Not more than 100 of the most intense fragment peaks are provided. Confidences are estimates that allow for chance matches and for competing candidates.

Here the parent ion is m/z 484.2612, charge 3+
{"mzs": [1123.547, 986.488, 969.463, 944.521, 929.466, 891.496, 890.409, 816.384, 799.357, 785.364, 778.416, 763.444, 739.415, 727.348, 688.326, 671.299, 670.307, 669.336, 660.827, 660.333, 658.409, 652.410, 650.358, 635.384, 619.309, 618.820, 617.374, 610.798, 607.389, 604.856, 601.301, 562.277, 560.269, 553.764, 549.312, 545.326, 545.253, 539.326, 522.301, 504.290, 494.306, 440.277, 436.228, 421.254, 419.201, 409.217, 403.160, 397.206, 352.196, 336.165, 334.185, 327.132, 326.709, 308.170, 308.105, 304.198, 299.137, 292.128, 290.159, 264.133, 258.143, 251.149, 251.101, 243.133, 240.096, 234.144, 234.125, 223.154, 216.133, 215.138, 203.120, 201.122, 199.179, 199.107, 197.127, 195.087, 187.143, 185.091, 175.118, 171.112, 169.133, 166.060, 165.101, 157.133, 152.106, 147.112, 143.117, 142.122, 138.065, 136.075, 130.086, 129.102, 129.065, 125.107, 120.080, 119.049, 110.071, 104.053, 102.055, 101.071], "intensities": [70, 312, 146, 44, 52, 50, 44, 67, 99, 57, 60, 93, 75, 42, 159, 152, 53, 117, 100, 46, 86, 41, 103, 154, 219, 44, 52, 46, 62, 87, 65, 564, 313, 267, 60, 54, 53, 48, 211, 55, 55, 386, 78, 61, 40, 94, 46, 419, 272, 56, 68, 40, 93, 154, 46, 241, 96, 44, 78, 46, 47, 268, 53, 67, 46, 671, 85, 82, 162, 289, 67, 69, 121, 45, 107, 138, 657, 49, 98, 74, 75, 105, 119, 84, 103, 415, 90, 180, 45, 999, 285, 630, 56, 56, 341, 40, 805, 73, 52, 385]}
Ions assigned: 147.112 is y1, 234.144 is y2, 397.206 is y3, 199.107 is y3^2, 560.269 is y4, 688.326 is y5, 816.384 is y6, 929.466 is y7, 986.488 is y8, 1123.547 is y9, 562.277 is y9^2, 618.820 is y10^2, 669.336 is y11^2, 215.138 is b2, 522.301 is b5, 635.384 is b6, 763.444 is b7, 891.496 is b8, 129.102 is y1-18, 130.086 is y1-17, 216.133 is y2-18, 671.299 is y5-17, 799.357 is y6-17, 969.463 is y8-17, 553.764 is y9-17^2, 660.333 is y11-18^2, 660.827 is y11-17^2, 197.127 is b2-18, 504.290 is b5-18, 617.374 is b6-18, 187.143 is a2, 494.306 is a5, 607.389 is a6, 143.117 is int(GL-28), 171.112 is int(GL), 195.087 is int(HG), 223.154 is int(LH-28), 251.101 is int(YS), 251.149 is int(LH), 264.133 is int(QY-28), 292.128 is int(QY), 299.137 is int(YY-28), 308.170 is int(LHG), 327.132 is int(YY), 334.185 is int(TLH-18), 352.196 is int(TLH), 409.217 is int(TLHG), 421.254 is int(LHGL), 436.228 is int(HGLQ), 101.071 is immonium Q, 110.071 is immonium H, 136.075 is immonium Y
Best match: LTLHGLQQYYSK
Posterior probability: 99%
Elemental formula: C67H103N17O19 | Monoisotopic mass: 1449.7616 Da | Error: +0.1 ppm | Share of listed intensity explained: 72% | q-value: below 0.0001 | Neutral mass: 1449.762 Da | Order taken from the database: none

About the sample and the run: In terms of species, the sample is from Sparus aurata. Gilthead seabream were exposed to mild and more intense levels of different stressors (overcrowding, repeated net-handling, hypoxia) in triplicate tanks, with four fish per tank sampled. Skin mucus proteomes were profiled by shotgun proteomics to find minimally invasive stress biomarkers and stress-related pathway changes. Recorded for this sample: material: skin mucus; treatment: repeated net-handling. Peptides were produced with trypsin as the protease. The peptides were measured on Q Exactive.